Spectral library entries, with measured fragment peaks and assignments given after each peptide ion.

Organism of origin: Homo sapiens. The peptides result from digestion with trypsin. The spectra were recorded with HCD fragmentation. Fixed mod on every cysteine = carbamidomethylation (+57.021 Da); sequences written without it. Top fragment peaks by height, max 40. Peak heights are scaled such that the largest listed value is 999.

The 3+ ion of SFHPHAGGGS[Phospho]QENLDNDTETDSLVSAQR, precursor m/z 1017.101
1663.758(152) y15
1550.691(698) y14
1533.680(192) y14-NH3
1435.672(486) y13
1386.521(146) b13
1322.628(281)
1321.608(397) y12
1290.559(134)
1288.544(201) b13-H3PO4
1206.598(702) y11
1174.505(181) b12-H3PO4
1105.550(726) y10
1045.462(189) b11-H3PO4
976.506(999) y9
922.846(142)
917.400(223) b10-H3PO4
915.377(178)
875.455(474) y8
873.368(165) b17-H3PO4++
864.845(217) b16++
760.431(550) y7
758.829(264) b15-H3PO4++
750.811(134)
750.320(175)
701.316(157) b14-H3PO4++
693.765(421) b13++
677.313(141) b6
673.396(214) y6
644.778(573) b13-H3PO4++
622.755(142)
587.756(201) b12-H3PO4++
560.314(545) y5
523.233(226) b11-H3PO4++
461.246(814) y4
374.213(224) y3
372.167(638) b3
354.155(137) b3-H2O
303.177(176) y2
175.119(189) y1
110.071(301) imm(H)
Certainty: 99%

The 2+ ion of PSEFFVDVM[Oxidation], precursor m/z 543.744
822.367(203) b7
804.353(30) b7-H2O
745.376(35)
707.341(77) b6
689.326(26) b6-H2O
679.345(62) a6
608.271(190) b5
590.261(71) b5-H2O
584.317(27)
580.276(105) a5
511.745(30) precursor-CH4SO++
509.241(34) internal FFVD
479.217(38) y4
461.203(199) b4
443.193(31) b4-H2O
433.208(65) a4
380.148(116) y3
364.150(33) internal SEF
362.169(41) internal FVD
362.139(40) y3-H2O
316.151(26) y3-CH4SO
314.134(173) b3
296.124(116) b3-H2O
295.145(41) internal FF
277.118(44) internal EF
268.958(31)
267.961(35)
265.121(219) y2
215.102(35) internal VD
210.025(60)
201.123(47) y2-CH4SO
187.144(30)
187.108(28) internal VD-CO
185.092(65) b2
171.112(25)
166.086(31)
166.053(999) y1
149.027(42)
132.102(34)
120.081(60) imm(F)
Certainty: 99%